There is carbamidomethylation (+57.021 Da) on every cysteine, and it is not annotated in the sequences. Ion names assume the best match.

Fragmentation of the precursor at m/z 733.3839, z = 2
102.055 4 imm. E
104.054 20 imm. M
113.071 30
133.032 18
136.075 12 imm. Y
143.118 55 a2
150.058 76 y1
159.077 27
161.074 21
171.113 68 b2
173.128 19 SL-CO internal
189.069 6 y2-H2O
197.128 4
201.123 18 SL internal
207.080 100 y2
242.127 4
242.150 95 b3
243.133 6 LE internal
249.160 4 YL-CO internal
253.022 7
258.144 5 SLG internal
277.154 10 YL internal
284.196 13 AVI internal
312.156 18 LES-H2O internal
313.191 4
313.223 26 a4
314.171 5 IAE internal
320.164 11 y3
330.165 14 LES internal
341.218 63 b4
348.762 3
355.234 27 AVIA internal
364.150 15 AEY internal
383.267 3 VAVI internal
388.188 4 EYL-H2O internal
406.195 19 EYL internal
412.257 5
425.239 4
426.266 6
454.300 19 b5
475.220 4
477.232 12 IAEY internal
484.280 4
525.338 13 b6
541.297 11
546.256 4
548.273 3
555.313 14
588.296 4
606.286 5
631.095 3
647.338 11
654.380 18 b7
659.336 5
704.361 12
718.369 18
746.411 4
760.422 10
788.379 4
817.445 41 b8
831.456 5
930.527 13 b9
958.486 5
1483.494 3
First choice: AVAVIAEYLESLGM - very strong, 99%
PTMs: none | Chemical formula: C66H108N14O21S | Calculated monoisotopic mass: 1464.7534 Da | Protein: Profilin (NEMVEDRAFT_v1g246711, A7SQ65) | Protein positions: 127-140

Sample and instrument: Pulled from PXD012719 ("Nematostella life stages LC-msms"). This sample is of Nematostella vectensis origin. Protein cleavage by trypsin. Instrument used: Q Exactive. Processing: isotope clusters collapsed and converted to charge 1; other peaks left as measured.